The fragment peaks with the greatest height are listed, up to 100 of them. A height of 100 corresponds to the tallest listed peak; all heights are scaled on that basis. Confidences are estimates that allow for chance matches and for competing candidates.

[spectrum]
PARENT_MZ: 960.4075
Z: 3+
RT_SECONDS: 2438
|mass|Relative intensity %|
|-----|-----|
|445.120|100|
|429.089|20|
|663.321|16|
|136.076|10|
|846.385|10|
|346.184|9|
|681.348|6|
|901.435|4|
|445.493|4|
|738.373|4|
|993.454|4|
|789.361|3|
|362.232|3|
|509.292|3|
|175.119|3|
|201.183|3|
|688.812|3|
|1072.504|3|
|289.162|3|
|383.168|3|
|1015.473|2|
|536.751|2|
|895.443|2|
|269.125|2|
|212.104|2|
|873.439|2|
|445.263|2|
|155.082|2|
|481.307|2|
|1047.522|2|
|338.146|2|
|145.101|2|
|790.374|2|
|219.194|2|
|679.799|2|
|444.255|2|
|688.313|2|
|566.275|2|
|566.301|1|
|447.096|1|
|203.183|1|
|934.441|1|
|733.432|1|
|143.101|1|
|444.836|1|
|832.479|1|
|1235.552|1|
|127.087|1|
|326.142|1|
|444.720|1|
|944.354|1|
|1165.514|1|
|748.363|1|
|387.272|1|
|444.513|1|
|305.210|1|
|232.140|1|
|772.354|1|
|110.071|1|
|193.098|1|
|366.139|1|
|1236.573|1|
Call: (+304.21)-GFGDGYNGYGGGPGGGNFGGS(+79.97)PGYGGGR
Confidence: 95%
Modifications: an iTRAQ 8-plex tag on the N-terminus and phosphorylation on S21
Molecular formula: C115[13C]7H168N36[15N]O43P
Calculated mass: 2878.2040 Da
Precursor mass error: -1.1 ppm
Matched intensity: 38%
Protein: Heterogeneous nuclear ribonucleoproteins A2/B1 (Hnrnpa2b1, A7VJC2)
Protein positions: 239-266
Measured neutral mass: 2878.201 Da
Identified fragments: y7 663.321 | immonium Y 136.076 | y10-H3PO4 846.385 | y4 346.184 | b4 681.348 | b6 901.435 | b5 738.373 | y11-H3PO4 993.454 | y9-H3PO4 789.361 | b1 362.232 | b2 509.292 | y1 175.119 | b8 1072.504 | y3 289.162 | internal PGGGN 383.168 | b7 1015.473 | internal GGGP 269.125 | internal GGP 212.104 | a6 873.439 | a2 481.307 | y9-H3PO4 M+1 790.374 | y16-H3PO4^2+ 688.313 | y6 566.275 | b9 1235.552 | y10 944.354 | whole tag 305.210 | y2 232.140 | b9 M+1 1236.573

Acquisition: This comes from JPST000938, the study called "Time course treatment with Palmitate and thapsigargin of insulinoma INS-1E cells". The sample derives from Rattus rattus. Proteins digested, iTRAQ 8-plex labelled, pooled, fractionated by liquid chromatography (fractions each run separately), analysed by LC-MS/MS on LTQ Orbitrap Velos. Recorded for this sample: material: INS-1E insulinoma cells; strain: INS-1E. Proteolytic enzyme: trypsin. Spectra were recorded on LTQ Orbitrap Velos using HCD fragmentation.